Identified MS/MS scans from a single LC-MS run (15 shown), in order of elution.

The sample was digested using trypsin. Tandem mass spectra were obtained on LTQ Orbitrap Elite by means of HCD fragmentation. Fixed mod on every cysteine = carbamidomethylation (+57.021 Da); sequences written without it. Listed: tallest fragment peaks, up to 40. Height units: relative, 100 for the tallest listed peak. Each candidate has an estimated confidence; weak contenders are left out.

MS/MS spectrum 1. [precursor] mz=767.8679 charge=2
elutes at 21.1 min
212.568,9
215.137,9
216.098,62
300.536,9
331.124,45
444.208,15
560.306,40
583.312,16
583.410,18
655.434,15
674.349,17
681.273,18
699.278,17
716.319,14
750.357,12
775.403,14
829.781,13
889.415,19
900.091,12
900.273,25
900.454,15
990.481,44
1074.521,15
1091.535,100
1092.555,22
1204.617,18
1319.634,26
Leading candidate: NTDITTNTNPSTQK (0.99)
Error: -3.8 ppm; Share of listed intensity explained: 63%; Precursor neutral mass: 1533.721 Da; Order not shown by the fragments: N1-T2, T6-N7, P10-K14
Identified fragments: 215.137 -> int(IT) | 216.098 -> b2 | 331.124 -> b3 | 444.208 -> b4 | 560.306 -> y5 | 674.349 -> y6 | 775.403 -> y7 | 990.481 -> y9 | 1074.521 -> y10-NH3 | 1091.535 -> y10 | 1204.617 -> y11 | 1319.634 -> y12

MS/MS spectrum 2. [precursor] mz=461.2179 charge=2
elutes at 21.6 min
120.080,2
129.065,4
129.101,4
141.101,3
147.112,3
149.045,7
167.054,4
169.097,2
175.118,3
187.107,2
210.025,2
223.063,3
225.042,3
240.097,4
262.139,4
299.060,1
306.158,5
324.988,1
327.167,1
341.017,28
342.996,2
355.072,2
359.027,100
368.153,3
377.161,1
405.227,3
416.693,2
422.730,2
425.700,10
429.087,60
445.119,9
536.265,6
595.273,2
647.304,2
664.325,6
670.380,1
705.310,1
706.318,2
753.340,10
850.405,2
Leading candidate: APGTAFDDK (0.90)
Error: -2.9 ppm; Share of listed intensity explained: 15%; Precursor neutral mass: 920.421 Da; Order not shown by the fragments: G3-T4, A5-F6
Identified fragments: 120.080 -> imm F | 129.101 -> y1-H2O | 141.101 -> a2 | 147.112 -> y1 | 169.097 -> b2 | 262.139 -> y2 | 327.167 -> b4 | 377.161 -> y3 | 416.693 -> y8-H2O^2 | 425.700 -> y8^2 | 595.273 -> y5 | 753.340 -> y7 | 850.405 -> y8

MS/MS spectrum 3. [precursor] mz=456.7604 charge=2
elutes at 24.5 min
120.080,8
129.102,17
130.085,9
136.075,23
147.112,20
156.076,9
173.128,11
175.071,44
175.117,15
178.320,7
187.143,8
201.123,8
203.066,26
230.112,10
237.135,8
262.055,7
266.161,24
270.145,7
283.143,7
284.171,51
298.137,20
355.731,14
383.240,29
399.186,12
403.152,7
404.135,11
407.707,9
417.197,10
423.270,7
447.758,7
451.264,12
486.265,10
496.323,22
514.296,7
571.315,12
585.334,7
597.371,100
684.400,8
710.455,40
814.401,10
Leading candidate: DSLTIVHK (0.99)
Error: -1.5 ppm; Share of listed intensity explained: 72%; Precursor neutral mass: 911.506 Da; Order not shown by the fragments: D1-S2
Identified fragments: 129.102 -> y1-H2O | 130.085 -> y1-NH3 | 147.112 -> y1 | 173.128 -> int(SL-CO) | 175.071 -> a2 | 201.123 -> int(SL) | 203.066 -> b2 | 237.135 -> int(VH) | 266.161 -> y2-H2O | 284.171 -> y2 | 298.137 -> b3-H2O | 355.731 -> y6^2 | 383.240 -> y3 | 399.186 -> b4-H2O | 417.197 -> b4 | 447.758 -> precursor-H2O^2 | 451.264 -> int(TIVH) | 496.323 -> y4 | 597.371 -> y5 | 710.455 -> y6

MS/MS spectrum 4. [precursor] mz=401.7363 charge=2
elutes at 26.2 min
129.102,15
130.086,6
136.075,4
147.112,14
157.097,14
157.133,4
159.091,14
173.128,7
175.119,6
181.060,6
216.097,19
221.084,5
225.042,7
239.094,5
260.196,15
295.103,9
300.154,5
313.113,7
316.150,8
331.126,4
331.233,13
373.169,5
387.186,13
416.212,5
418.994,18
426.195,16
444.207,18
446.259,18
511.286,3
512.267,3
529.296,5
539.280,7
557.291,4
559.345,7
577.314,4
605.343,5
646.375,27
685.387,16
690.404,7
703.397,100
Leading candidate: VGSIDAIK (0.99)
Error: -2.0 ppm; Share of listed intensity explained: 59%; Precursor neutral mass: 801.458 Da; Order not shown by the fragments: none
Identified fragments: 129.102 -> a2 | 130.086 -> y1-NH3 | 147.112 -> y1 | 157.097 -> b2 | 260.196 -> y2 | 300.154 -> int(IDA) | 316.150 -> int(SID) | 331.233 -> y3 | 373.169 -> int(GSID) | 387.186 -> int(SIDA) | 446.259 -> y4 | 559.345 -> y5 | 646.375 -> y6 | 685.387 -> y7-H2O | 703.397 -> y7

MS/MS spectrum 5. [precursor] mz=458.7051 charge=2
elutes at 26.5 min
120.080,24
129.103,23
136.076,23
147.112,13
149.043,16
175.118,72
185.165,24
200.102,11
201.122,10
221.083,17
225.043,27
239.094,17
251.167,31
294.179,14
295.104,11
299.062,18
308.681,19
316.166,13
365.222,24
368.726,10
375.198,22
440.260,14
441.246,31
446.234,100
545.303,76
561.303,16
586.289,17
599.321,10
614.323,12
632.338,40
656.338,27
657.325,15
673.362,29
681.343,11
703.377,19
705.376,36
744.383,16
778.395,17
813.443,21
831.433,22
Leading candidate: DGSAYEFK (0.90)
Error: -1.9 ppm; Share of listed intensity explained: 13%; Precursor neutral mass: 915.396 Da; Order not shown by the fragments: D1-S3, Y5-E6
Identified fragments: 120.080 -> imm F | 129.103 -> y1-H2O | 136.076 -> imm Y | 147.112 -> y1 | 294.179 -> y2 | 586.289 -> y4 | 657.325 -> y5

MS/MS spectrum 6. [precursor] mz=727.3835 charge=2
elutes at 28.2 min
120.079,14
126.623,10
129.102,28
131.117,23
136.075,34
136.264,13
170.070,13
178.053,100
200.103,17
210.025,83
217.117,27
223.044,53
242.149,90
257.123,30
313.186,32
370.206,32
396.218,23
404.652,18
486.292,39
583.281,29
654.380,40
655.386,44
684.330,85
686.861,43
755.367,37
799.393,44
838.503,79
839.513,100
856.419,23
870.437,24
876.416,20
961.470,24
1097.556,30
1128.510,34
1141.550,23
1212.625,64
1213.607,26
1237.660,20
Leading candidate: IQAGLTAPDKNQTP (0.90)
Error: -3.3 ppm; Share of listed intensity explained: 35%; Precursor neutral mass: 1452.752 Da; Order not shown by the fragments: I1-Q2, L5-T6, P8-Q12, T13-P14
Identified fragments: 217.117 -> y2 | 242.149 -> b2 | 257.123 -> int(QAG) | 313.186 -> b3 | 370.206 -> b4 | 583.281 -> int(PDKNQ) | 655.386 -> b7 | 684.330 -> y6-H2O | 799.393 -> y7 | 870.437 -> y8 | 1212.625 -> y12 | 1237.660 -> b12

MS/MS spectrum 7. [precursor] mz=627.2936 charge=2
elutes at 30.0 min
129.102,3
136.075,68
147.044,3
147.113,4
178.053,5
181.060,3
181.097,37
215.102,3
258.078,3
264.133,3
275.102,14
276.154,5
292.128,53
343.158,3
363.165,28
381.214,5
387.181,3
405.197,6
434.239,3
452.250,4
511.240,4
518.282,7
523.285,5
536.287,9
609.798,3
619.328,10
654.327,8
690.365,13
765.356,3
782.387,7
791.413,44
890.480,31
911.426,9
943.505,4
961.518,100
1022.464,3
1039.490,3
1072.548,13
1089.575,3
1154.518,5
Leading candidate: VDQEQMAASFK (0.90)
Error: -2.5 ppm; Share of listed intensity explained: 13%; Precursor neutral mass: 1252.573 Da; Order not shown by the fragments: S9-F10
Identified fragments: 129.102 -> y1-H2O | 147.113 -> y1 | 215.102 -> b2 | 343.158 -> b3 | 381.214 -> y3 | 434.239 -> y4-H2O | 452.250 -> y4 | 511.240 -> y9-H2O^2 | 523.285 -> y5 | 654.327 -> y6 | 765.356 -> y7-NH3 | 782.387 -> y7 | 911.426 -> y8 | 1022.464 -> y9-NH3 | 1039.490 -> y9 | 1154.518 -> y10

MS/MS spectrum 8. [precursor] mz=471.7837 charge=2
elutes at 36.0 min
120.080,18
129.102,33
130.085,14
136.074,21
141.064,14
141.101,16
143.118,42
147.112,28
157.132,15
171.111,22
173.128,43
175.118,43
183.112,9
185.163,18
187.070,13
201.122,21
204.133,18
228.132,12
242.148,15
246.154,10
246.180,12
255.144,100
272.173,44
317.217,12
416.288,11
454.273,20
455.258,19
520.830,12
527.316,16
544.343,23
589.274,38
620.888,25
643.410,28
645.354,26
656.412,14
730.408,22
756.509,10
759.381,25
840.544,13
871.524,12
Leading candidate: ADLVQVIGK (0.99)
Error: -1.8 ppm; Share of listed intensity explained: 23%; Precursor neutral mass: 941.553 Da; Order not shown by the fragments: none
Identified fragments: 129.102 -> y1-H2O | 130.085 -> y1-NH3 | 147.112 -> y1 | 187.070 -> b2 | 204.133 -> y2 | 317.217 -> y3 | 416.288 -> y4 | 527.316 -> y5-NH3 | 544.343 -> y5 | 643.410 -> y6 | 871.524 -> y8

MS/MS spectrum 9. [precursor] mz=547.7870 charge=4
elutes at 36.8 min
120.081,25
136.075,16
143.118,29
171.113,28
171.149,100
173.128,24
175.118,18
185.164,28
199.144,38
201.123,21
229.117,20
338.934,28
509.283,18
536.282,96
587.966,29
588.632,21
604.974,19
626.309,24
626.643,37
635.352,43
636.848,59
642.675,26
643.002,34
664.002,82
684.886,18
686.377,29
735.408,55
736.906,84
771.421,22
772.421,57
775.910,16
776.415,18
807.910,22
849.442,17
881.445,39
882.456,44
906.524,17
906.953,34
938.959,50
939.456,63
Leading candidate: VVIDFSGRPGLQM(ox)HVPYTR (0.90)
Error: -3.2 ppm; Share of listed intensity explained: 57%; Precursor neutral mass: 2187.119 Da; Order not shown by the fragments: S6-H14, P16-T18
Identified fragments: 120.081 -> imm F | 136.075 -> imm Y | 143.118 -> int(GL-CO) | 171.113 -> int(GL) | 171.149 -> a2 | 175.118 -> y1 | 199.144 -> b2 | 201.123 -> int(ID-CO) | 229.117 -> int(ID) | 536.282 -> y4 | 587.966 -> y15^3 | 626.309 -> y16^3 | 626.643 -> y16^3+i | 635.352 -> y5 | 664.002 -> y17^3 | 775.910 -> y14-CH4SO^2 | 776.415 -> y14-CH4SO^2+i | 807.910 -> y14^2 | 849.442 -> y15-CH4SO^2 | 881.445 -> y15^2 | 938.959 -> y16^2 | 939.456 -> y16^2+i

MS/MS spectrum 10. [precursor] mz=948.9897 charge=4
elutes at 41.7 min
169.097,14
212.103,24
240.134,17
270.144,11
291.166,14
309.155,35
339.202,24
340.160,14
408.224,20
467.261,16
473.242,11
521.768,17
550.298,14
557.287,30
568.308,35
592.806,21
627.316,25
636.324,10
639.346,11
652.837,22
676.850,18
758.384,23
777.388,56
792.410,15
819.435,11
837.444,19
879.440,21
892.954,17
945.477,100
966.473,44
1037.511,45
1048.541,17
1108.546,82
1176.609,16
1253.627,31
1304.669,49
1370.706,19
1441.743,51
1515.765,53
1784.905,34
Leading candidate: NPQPTPAAPAPAASVAPIQQTPATPNPVAASSTSEALSGK (0.90)
Error: -0.9 ppm; Share of listed intensity explained: 83%; Precursor neutral mass: 3791.930 Da; Order not shown by the fragments: N1-P2, P4-A8, P9-A10, P11-V15, P17-T21, P22-T24, P25-N26, P27-V28, T33-L37, S38-K40
Identified fragments: 169.097 -> int(PA) | 212.103 -> b2 | 240.134 -> int(PAA) | 270.144 -> int(TPA) | 291.166 -> y3 | 309.155 -> int(PNP) | 339.202 -> int(PIQ) | 340.160 -> b3 | 408.224 -> int(PNPV) | 467.261 -> int(PIQQ) | 550.298 -> int(PNPVAA) | 568.308 -> int(PIQQT) | 652.837 -> y14^2 | 758.384 -> y16^2 | 777.388 -> b8 | 792.410 -> y8 | 879.440 -> y9 | 892.954 -> y19^2 | 945.477 -> b10 | 966.473 -> y10 | 1037.511 -> y11 | 1108.546 -> y12 | 1176.609 -> y24^2 | 1253.627 -> b14-H2O | 1304.669 -> y14 | 1370.706 -> b15 | 1441.743 -> b16 | 1515.765 -> y16 | 1784.905 -> y19

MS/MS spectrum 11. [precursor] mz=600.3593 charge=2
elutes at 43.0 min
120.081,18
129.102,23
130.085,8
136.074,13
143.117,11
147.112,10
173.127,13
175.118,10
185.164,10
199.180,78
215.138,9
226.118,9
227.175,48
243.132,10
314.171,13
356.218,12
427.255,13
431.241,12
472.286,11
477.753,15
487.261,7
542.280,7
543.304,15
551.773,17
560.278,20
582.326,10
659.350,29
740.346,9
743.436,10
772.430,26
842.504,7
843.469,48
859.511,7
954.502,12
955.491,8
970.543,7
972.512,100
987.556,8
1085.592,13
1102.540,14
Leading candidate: IVQFLQLNPK (0.90)
Error: -2.8 ppm; Share of listed intensity explained: 15%; Precursor neutral mass: 1198.704 Da; Order not shown by the fragments: I1-V2, F4-L7, N8-P9
Identified fragments: 120.081 -> imm F | 129.102 -> y1-H2O | 130.085 -> y1-NH3 | 147.112 -> y1 | 185.164 -> a2 | 582.326 -> y5-NH3 | 842.504 -> b7 | 859.511 -> y7 | 970.543 -> y8-NH3 | 987.556 -> y8

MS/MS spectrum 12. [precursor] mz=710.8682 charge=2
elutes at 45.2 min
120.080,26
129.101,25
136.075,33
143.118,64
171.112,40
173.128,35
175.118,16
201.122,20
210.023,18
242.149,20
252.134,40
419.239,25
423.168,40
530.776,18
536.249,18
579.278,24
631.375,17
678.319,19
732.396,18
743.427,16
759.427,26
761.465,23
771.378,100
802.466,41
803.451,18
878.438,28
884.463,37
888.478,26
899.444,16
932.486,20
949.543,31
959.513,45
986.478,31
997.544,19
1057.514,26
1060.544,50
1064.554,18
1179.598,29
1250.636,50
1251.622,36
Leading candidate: AVADDFSAVDGIIK (0.90)
Error: -1.9 ppm; Share of listed intensity explained: 29%; Precursor neutral mass: 1419.722 Da; Order not shown by the fragments: A1-V2, S7-K14
Identified fragments: 120.080 -> imm F | 129.101 -> y1-H2O | 143.118 -> a2 | 171.112 -> b2 | 242.149 -> b3 | 802.466 -> y8 | 949.543 -> y9 | 1064.554 -> y10 | 1179.598 -> y11 | 1250.636 -> y12

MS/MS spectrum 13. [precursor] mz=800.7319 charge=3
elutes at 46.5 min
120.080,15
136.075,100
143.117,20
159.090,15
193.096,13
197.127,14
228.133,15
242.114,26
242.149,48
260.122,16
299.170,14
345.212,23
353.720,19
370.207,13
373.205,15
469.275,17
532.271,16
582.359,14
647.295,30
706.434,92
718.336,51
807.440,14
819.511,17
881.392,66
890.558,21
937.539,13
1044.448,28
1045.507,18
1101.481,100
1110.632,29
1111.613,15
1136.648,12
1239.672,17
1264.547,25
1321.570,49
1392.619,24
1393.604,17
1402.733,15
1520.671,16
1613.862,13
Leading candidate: GALIGAVVAGAGAAGYGYYADQQEK (0.99)
Error: -0.8 ppm; Share of listed intensity explained: 57%; Precursor neutral mass: 2399.174 Da; Order not shown by the fragments: G1-L3, I4-V7, V8-A11, Q22-K25
Identified fragments: 136.075 -> imm Y | 228.133 -> int(GAV) | 242.149 -> b3 | 299.170 -> int(VAGA) | 532.271 -> y4 | 582.359 -> b7 | 647.295 -> y5 | 718.336 -> y6 | 881.392 -> y7 | 937.539 -> b12 | 1044.448 -> y8 | 1101.481 -> y9 | 1136.648 -> b15 | 1264.547 -> y10 | 1321.570 -> y11 | 1392.619 -> y12 | 1520.671 -> y14
Probable co-eluting peptide: TTGIVM(ox)DSGDGVTHTVPIYEGYALPHAILR, 4+, precursor 800.66. Ions: 260.122 -> b3 | 373.205 -> b4 | 706.434 -> y6 | 819.511 -> y7 | 890.558 -> y8 | 1110.632 -> y10 | 1239.672 -> y11

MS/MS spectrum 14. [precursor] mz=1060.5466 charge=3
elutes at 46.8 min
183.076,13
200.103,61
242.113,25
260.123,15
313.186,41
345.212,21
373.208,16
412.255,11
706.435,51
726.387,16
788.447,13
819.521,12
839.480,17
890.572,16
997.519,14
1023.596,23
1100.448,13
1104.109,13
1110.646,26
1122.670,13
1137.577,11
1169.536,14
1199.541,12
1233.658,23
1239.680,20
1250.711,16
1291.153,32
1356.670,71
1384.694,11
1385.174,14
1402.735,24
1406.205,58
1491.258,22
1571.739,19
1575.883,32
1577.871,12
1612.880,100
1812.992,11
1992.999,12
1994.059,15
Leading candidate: AQIVADYQQAVGDTGSPEVQVALLTHNINK (0.90)
Error: -2.5 ppm; Share of listed intensity explained: 32%; Precursor neutral mass: 3178.618 Da; Order not shown by the fragments: A1-Q2, A5-S16, P17-V19, A22-L23, T25-K30
Identified fragments: 183.076 -> b2-NH3 | 200.103 -> b2 | 242.113 -> int(GSP) | 313.186 -> b3 | 412.255 -> b4 | 726.387 -> y6 | 788.447 -> y14^2 | 839.480 -> y7 | 1023.596 -> y9 | 1122.670 -> y10 | 1137.577 -> y22-NH3^2 | 1250.711 -> y11 | 1384.694 -> y26^2 | 1575.883 -> y14

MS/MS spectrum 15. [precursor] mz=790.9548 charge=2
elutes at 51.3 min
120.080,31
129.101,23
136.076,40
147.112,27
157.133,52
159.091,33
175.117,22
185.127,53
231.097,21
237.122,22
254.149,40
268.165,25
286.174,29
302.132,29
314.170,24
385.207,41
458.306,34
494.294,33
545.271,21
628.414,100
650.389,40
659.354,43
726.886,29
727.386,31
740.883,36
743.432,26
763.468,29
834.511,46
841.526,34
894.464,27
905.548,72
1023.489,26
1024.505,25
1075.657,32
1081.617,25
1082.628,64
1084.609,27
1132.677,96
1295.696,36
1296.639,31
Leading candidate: ALTYGGLAALGVIAYK (0.99)
Error: -1.5 ppm; Share of listed intensity explained: 42%; Precursor neutral mass: 1579.895 Da; Order not shown by the fragments: A1-L2, G6-L7, G11-V12, I13-Y15
Identified fragments: 129.101 -> y1-H2O | 136.076 -> imm Y | 147.112 -> y1 | 157.133 -> a2 | 185.127 -> b2 | 268.165 -> b3-H2O | 286.174 -> b3 | 494.294 -> y4 | 545.271 -> b6-H2O | 650.389 -> y6 | 763.468 -> y7 | 834.511 -> y8 | 905.548 -> y9 | 1075.657 -> y11 | 1132.677 -> y12